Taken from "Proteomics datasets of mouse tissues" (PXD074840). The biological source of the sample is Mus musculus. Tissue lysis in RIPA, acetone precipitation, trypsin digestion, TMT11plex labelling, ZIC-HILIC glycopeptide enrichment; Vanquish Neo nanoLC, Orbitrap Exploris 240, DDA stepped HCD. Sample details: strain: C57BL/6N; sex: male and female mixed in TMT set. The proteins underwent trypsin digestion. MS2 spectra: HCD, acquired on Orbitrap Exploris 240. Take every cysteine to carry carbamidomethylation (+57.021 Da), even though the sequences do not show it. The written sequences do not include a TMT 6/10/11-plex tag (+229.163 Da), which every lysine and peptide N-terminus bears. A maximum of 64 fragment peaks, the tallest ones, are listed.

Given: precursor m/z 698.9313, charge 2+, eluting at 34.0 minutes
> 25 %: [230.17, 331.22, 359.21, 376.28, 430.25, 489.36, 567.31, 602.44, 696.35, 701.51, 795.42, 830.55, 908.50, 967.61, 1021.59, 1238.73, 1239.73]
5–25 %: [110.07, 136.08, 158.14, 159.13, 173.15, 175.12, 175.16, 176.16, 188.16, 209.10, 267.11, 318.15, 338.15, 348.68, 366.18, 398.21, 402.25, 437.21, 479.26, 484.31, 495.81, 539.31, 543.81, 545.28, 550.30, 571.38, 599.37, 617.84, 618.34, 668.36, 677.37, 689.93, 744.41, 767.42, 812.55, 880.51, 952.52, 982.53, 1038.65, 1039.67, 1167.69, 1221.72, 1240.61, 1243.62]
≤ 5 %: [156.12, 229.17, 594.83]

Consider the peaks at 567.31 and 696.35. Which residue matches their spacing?
The step is 129.04; glutamate (E) has residue mass 129.04 and matches it.

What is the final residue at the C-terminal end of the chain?
K (lysine).

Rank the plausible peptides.
* EAHEVILK (confident)

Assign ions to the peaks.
{"376.28": "y1", "489.36": "y2", "602.44": "y3", "701.51": "y4", "830.55": "y5", "967.61": "y6", "484.31": "y6^2", "1038.65": "y7", "359.21": "b1", "430.25": "b2", "567.31": "b3", "696.35": "b4", "348.68": "b4^2", "795.42": "b5", "398.21": "b5^2", "908.50": "b6", "1021.59": "b7", "812.55": "y5-18", "331.22": "a1", "402.25": "a2", "539.31": "a3", "668.36": "a4", "767.42": "a5", "880.51": "a6", "689.93": "p-18^2", "209.10": "AH internal", "267.11": "HE internal", "338.15": "AHE internal", "366.18": "HEV internal", "437.21": "AHEV internal", "479.26": "HEVI internal", "110.07": "immonium H", "230.17": "intact tag"}

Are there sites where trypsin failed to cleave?
Zero missed sites.

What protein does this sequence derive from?
Glutathione S-transferase theta-1 (Gstt1, Q64471), residues 209 to 216.

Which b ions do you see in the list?
b1, b2, b3, b4, b5, b6 and b7.

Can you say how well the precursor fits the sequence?
Error -0.8 ppm vs. calculated m/z 698.9318.